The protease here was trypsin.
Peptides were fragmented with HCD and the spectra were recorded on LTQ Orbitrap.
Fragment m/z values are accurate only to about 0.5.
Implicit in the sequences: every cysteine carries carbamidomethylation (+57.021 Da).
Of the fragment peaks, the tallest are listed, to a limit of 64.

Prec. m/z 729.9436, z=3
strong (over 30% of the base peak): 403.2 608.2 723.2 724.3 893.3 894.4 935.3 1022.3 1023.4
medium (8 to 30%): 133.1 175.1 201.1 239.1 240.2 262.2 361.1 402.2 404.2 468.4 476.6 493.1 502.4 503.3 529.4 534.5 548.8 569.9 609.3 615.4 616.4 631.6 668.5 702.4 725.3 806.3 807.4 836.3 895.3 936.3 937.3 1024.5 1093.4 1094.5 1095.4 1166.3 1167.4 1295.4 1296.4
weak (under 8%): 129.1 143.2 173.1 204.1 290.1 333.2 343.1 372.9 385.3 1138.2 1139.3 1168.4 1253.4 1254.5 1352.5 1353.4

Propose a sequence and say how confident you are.
MCRDQDECAEGLDDCASR (confidence 0.99)

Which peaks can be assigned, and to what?
175.1 (y1+); 262.2 (y2+); 333.2 (y3+); 468.4 (b7++); 493.1 (y4+); 608.2 (y5+); 723.2 (y6+); 724.3 (y6+ M+1); 806.3 (b6+); 807.4 (b6+ M+1); 836.3 (y7+); 893.3 (y8+); 894.4 (y8+ M+1); 935.3 (b7+); 1022.3 (y9+); 1023.4 (y9+ M+1); 1093.4 (y10+); 1094.5 (y10+ M+1); 1095.4 (b8+); 1166.3 (b9+); 1167.4 (b9+ M+1); 1253.4 (y11+); 1254.5 (y11+ M+1); 1295.4 (b10+); 1352.5 (b11+); 1353.4 (b11+ M+1)